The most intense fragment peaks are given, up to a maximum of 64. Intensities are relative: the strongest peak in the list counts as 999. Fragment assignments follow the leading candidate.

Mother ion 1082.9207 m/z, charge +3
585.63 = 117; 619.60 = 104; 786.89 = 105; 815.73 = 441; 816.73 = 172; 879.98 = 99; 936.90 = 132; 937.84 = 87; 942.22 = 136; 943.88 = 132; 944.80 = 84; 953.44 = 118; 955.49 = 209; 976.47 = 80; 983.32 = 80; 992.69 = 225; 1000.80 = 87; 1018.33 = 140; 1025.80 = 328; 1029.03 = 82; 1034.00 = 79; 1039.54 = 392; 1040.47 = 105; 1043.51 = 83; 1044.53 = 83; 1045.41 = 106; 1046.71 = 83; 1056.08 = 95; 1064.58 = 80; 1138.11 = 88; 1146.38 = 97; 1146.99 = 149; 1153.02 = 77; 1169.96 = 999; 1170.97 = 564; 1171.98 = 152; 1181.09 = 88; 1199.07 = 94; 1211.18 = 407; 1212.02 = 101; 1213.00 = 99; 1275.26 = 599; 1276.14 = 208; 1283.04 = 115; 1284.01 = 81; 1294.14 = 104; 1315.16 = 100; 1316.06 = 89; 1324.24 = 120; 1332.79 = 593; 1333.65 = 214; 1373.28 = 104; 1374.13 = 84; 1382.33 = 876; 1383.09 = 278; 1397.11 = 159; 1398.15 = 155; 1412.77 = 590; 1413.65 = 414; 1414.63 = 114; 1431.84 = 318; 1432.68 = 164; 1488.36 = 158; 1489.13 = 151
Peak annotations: {"619.60": "y5", "815.73": "y7", "943.88": "y8", "1169.96": "y10", "585.63": "y10^2", "1283.04": "y11", "1018.33": "y17^2", "1146.99": "y19^2", "1211.18": "y20^2", "1275.26": "y21^2", "1332.79": "y22^2", "1382.33": "y23^2", "1431.84": "y24^2", "983.32": "b17^2", "1039.54": "b18^2", "1315.16": "b23^2", "816.73": "y7 13C", "944.80": "y8 13C", "1170.97": "y10 13C", "1284.01": "y11 13C"}
Assignment: TAVLVVDKEEQEFTFLN[Deamidated]LPEKPVPSFLR
Estimated confidence: leaning
Runners-up: none

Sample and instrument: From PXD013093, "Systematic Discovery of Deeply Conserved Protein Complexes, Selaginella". The sample under study is from Selaginella moellendorffii. Experimental condition: run type: fraction series; material: green tissue; extract: native protein extract, size exclusion chromatography; fraction: SEC fraction 26. The proteins underwent trypsin digestion. Data were collected on Orbitrap Fusion Lumos. Low-resolution MS/MS; allow 0.5 m/z on fragment masses.